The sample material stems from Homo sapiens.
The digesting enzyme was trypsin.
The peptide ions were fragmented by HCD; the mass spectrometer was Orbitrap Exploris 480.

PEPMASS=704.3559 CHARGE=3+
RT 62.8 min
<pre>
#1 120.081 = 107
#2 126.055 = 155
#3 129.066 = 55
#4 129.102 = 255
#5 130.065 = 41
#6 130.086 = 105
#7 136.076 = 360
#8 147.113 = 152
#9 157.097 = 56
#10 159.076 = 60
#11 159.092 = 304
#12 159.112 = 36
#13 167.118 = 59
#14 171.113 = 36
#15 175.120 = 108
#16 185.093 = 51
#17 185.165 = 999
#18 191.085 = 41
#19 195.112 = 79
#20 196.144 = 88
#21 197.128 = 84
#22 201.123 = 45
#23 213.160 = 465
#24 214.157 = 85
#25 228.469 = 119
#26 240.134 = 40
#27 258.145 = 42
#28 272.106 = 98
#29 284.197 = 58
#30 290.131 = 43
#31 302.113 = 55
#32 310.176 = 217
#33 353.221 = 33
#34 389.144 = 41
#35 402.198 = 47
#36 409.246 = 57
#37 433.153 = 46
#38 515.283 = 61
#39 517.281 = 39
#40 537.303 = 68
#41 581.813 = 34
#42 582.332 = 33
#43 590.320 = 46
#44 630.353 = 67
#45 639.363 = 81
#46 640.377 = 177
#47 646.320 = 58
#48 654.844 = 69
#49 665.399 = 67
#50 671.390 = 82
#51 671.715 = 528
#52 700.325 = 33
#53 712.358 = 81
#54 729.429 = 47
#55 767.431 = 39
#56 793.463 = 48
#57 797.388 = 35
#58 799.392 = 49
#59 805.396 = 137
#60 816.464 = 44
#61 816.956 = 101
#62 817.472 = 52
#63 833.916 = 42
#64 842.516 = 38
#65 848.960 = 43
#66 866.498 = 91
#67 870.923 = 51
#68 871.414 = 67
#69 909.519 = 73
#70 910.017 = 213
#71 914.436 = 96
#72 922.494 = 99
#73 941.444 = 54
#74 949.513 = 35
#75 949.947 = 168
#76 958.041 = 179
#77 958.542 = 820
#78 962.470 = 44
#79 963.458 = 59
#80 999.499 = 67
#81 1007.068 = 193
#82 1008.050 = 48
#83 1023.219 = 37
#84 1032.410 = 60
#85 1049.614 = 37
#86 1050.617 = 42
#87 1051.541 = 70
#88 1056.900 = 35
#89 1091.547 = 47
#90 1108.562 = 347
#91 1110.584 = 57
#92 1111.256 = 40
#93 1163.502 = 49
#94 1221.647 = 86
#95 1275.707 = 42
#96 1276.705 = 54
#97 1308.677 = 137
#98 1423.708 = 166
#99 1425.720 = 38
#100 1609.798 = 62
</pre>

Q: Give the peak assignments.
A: 129.102 y1-H2O; 130.086 y1-NH3; 136.076 Imm-Y; 147.113 y1; 159.076 internal AS; 159.092 Imm-W; 171.113 internal VA; 185.165 a2; 201.123 internal SL; 213.160 b2; 240.134 internal VAS-H2O; 258.145 internal VAS; 284.197 b3; 302.113 internal WD; 310.176 y2; 353.221 b4-H2O; 389.144 internal WDS; 409.246 y3; 433.153 internal MWD; 537.303 y4; 654.844 y11^2; 665.399 y5; 712.358 y12^2; 793.463 y6; 805.396 y13^2; 870.923 y14^2; 914.436 y15^2; 922.494 y7; 941.444 y16-NH3^2; 949.947 y16^2; 1051.541 y8; 1108.562 y9; 1221.647 y10; 1308.677 y11; 1423.708 y12; 1609.798 y13

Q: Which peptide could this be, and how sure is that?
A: IVASMWDSLGEEQKQVYK (prob. 99%)

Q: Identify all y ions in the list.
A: y1, y2, y3, y4, y5, y6, y7, y8, y9, y10, y11, y12, y13, y14, y15 and y16.

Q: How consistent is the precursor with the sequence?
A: From the calculated m/z, 704.3541, an error of +2.5 ppm follows.

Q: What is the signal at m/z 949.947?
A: Peak m/z 949.947 -> y16^2: the last 16 residues (ASMWDSLGEEQKQVYK), charge 2+.

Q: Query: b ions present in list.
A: b2 and b3.